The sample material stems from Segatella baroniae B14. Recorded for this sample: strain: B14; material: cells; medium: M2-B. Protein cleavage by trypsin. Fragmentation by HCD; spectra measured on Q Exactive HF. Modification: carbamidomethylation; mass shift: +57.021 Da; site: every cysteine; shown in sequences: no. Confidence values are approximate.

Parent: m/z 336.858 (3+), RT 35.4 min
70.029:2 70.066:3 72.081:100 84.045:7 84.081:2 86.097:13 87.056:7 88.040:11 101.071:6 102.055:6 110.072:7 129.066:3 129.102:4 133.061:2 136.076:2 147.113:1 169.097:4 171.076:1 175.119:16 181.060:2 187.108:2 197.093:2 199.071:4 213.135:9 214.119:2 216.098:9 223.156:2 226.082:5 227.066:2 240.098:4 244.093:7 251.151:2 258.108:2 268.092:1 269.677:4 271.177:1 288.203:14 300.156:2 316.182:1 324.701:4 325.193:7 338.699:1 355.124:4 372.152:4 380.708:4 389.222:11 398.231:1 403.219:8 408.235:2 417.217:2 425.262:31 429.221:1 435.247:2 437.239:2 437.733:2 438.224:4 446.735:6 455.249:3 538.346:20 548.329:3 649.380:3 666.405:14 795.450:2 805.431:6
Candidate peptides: {"VNEQIHIR": "firm, 99%"}
PTMs: none | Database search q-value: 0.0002 | Protein match: Translation initiation factor IF-3 (infC, D8DUN7) | Protein positions: 15-22 | Measured neutral mass: 1007.552 Da | Order not fixed by the main ion series: none
Peak assignments: 72.081 -> V immonium, 84.045 -> E-H2O immonium, 86.097 -> L/I immonium, 87.056 -> N immonium, 101.071 -> Q immonium, 102.055 -> E immonium, 110.072 -> H immonium, 175.119 -> y1, 197.093 -> b2-NH3, 213.135 -> y3²⁺, 214.119 -> b2, 216.098 -> int(NE-CO), 223.156 -> int(IH-CO), 226.082 -> int(NE-H2O), 240.098 -> int(EQ-H2O), 244.093 -> int(NE), 251.151 -> int(IH), 258.108 -> int(EQ), 269.677 -> y4²⁺, 271.177 -> y2-NH3, 288.203 -> y2, 325.193 -> y5-NH3²⁺, 372.152 -> int(NEQ), 389.222 -> y6-H2O²⁺, 398.231 -> y6²⁺, 408.235 -> y3-NH3, 425.262 -> y3, 446.735 -> y7-NH3²⁺, 455.249 -> y7²⁺, 538.346 -> y4, 649.380 -> y5-NH3, 666.405 -> y5, 795.450 -> y6